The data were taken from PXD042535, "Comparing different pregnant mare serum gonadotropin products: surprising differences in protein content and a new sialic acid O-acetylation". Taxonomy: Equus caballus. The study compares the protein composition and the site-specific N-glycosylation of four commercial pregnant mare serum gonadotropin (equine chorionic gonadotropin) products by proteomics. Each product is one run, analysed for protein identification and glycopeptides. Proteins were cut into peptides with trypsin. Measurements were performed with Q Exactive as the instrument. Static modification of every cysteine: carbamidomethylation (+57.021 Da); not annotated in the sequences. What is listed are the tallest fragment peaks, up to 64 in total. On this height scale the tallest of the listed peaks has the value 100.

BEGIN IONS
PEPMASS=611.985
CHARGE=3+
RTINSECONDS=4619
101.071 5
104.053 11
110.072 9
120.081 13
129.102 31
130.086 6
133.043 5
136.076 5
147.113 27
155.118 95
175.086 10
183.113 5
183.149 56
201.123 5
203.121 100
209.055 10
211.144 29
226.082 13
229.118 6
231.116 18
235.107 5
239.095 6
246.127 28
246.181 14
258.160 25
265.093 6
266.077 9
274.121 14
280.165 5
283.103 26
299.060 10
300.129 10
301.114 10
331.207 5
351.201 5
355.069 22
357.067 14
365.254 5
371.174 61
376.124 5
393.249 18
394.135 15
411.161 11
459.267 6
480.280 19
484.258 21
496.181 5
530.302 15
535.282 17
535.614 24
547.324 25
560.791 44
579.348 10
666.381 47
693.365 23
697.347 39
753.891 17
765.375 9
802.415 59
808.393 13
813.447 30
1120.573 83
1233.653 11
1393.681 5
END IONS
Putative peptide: VMPICLPSKDYAQVGR
Reliability: 0.99
PTMs: only the fixed ones
Formula: C80H132N22O23S2
Theoretical neutral mass: 1832.9277 Da
Matched intensity: 45%
Backbone bonds with an ion: 10 of 15
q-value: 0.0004
Protein match: Haptoglobin (LOC100067869, F6XWM5)
Residues whose order the peaks leave open: V1-M2, P7-K9, V14-R16
Annotated peaks:
a2	203.12
y10	1120.57
PIC internal	371.17
y14(2+)	802.42
y10(2+)	560.79
y12(2+)	697.35
y14(3+) isotope	535.61
y6	693.37
PICL internal	484.26
b2	231.12
y13(2+)	753.89
y14(3+)	535.28
y5	530.30
y7	808.39
Imm-M	104.05
y11	1233.65
y4	459.27
Imm-Q	101.07
y3	331.21
Imm-C(cam)	133.04
Imm-Y	136.08
y12	1393.68